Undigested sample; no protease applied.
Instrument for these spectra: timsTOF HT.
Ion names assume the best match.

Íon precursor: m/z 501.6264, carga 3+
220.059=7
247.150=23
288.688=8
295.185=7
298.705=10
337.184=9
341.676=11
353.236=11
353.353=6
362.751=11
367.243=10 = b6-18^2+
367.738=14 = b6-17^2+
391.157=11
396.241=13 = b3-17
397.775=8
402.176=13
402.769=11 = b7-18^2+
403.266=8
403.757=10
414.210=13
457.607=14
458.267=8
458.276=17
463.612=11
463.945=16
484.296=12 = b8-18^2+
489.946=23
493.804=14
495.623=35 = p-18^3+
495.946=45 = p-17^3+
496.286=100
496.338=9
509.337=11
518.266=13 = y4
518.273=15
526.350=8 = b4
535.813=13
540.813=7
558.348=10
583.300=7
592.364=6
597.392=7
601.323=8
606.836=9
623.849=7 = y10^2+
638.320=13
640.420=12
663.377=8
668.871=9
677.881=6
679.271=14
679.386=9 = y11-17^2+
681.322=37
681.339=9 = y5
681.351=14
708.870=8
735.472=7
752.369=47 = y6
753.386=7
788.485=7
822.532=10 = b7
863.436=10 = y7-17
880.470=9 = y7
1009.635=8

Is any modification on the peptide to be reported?
No modification to report.

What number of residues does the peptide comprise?
It contains 12 residues.

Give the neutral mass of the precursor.
Take the m/z, subtract 1.00728, multiply what remains by 3, and you get 1501.857 Da.

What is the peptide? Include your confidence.
QKRLPKAYQTRN, very high

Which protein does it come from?
Bifunctional coenzyme A synthase (Coasy, Q9DBL7), residues 552 to 563.